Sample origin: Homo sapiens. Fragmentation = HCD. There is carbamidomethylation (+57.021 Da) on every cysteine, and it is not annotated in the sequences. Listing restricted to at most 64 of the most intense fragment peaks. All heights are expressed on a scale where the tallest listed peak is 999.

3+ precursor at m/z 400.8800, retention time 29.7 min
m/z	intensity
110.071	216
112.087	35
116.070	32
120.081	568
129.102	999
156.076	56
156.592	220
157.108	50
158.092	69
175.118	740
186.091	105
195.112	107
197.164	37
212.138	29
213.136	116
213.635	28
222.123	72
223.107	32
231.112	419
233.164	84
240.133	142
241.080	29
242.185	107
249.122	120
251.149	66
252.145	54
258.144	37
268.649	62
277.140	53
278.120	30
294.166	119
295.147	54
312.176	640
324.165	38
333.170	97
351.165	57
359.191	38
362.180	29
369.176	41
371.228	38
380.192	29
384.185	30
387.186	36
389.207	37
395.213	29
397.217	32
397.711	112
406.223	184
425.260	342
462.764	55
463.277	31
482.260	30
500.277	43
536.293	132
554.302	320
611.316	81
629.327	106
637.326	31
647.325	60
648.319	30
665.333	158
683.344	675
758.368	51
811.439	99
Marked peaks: Imm-H = 110.071, Imm-R-NH3 = 112.087, Imm-F = 120.081, y2 2+ = 156.592, y1-H2O = 157.108, y1-NH3 = 158.092, y1 = 175.118, y3 2+ = 213.136, int(KE-H2O) = 240.133, int(LK) = 242.185, a2 = 249.122, int(LH) = 251.149, int(KE) = 258.144, y4-H2O 2+ = 268.649, y2-H2O = 294.166, y2-NH3 = 295.147, y2 = 312.176, y5-H2O 2+ = 333.170, int(ELH-H2O) = 362.180, int(KEE-H2O) = 369.176, int(LKE) = 371.228, int(ELH) = 380.192, int(KEE) = 387.186, y6-H2O 2+ = 397.217, y6-NH3 2+ = 397.711, y6 2+ = 406.223, y3 = 425.260, y7 2+ = 462.764, y8 2+ = 536.293, y4 = 554.302, b5-H2O = 629.327, y5-H2O = 665.333, y5 = 683.344, b6-H2O = 758.368, y6 = 811.439
Match: EFLKEELHR (90%)
Elemental formula: C54H85N15O16
Bond coverage: 8 of 8
Protein's organism: Homo sapiens
Observed mass: 1199.618 Da